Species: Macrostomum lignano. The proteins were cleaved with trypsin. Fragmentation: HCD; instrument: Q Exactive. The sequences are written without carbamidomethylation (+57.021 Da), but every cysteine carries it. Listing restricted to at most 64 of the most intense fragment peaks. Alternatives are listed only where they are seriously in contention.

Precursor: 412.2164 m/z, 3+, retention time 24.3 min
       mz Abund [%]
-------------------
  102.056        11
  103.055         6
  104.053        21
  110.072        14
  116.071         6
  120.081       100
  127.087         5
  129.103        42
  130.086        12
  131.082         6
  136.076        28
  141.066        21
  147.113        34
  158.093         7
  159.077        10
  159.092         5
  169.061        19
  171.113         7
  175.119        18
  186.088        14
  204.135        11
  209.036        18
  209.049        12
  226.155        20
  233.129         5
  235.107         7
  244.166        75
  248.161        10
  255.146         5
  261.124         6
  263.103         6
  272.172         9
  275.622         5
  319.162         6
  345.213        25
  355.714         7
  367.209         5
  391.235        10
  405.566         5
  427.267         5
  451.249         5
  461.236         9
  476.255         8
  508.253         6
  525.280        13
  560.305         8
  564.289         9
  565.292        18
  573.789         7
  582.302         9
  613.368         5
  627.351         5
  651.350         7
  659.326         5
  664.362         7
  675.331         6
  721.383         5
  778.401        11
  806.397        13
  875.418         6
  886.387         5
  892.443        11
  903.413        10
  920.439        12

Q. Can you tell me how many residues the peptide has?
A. It has 10 residues.

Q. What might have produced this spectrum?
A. ANNQRPYFPK - 0.99

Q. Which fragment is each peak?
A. 120.08 Imm-F, 244.17 y2, 129.10 y1-H2O, 147.11 y1, 136.08 Imm-Y, 226.16 y2-H2O, 169.06 b2-NH3, 186.09 b2, 525.28 y8++, 130.09 y1-NH3, 391.24 y3, 564.29 internal RPYF, 582.30 y9++, 573.79 y9-NH3++, 651.35 y5, 158.09 a2

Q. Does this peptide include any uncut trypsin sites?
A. There are none.

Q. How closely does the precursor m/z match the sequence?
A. m/z (calc) = 412.2158; error = +1.5 ppm.

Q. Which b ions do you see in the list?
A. b2.

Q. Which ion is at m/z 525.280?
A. The ion y8++ gives the peak at m/z 525.280; it corresponds to the last 8 residues (NQRPYFPK), charge 2+.